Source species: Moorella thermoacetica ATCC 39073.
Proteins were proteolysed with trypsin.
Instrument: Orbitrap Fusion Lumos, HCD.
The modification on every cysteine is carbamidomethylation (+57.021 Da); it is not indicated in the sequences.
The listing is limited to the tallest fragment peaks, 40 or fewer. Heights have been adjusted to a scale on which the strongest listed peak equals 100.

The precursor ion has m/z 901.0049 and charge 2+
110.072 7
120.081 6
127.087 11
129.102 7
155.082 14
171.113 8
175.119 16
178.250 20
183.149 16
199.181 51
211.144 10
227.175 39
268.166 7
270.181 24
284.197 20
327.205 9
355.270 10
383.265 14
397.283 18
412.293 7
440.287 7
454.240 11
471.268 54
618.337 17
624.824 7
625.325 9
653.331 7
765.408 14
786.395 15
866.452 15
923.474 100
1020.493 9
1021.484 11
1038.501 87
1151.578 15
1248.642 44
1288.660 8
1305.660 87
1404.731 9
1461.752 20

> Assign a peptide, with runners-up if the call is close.
LIIGVGPLN[Deamidated]GTFFPGAAR, firm

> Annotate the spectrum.
y9 923.474 | y10 1038.501 | y13 1305.660 | y5 471.268 | a2 199.181 | y12 1248.642 | b2 227.175 | internal IGV 270.181 | y15 1461.752 | internal IIG 284.197 | b4 397.283 | y6 618.337 | internal PL-28 183.149 | y1 175.119 | y8 866.452 | y11 1151.578 | y7 765.408 | internal IIGV 383.265 | internal GP 155.082 | y5-17 454.240 | y10-17 1021.484 | internal GP-28 127.087 | internal PL 211.144 | y10-18 1020.493 | internal IGVG 327.205 | y14 1404.731 | y12^2+i 625.325 | internal IG 171.113 | internal GPL 268.166 | y12^2 624.824 | y13^2 653.331 | Imm-F 120.081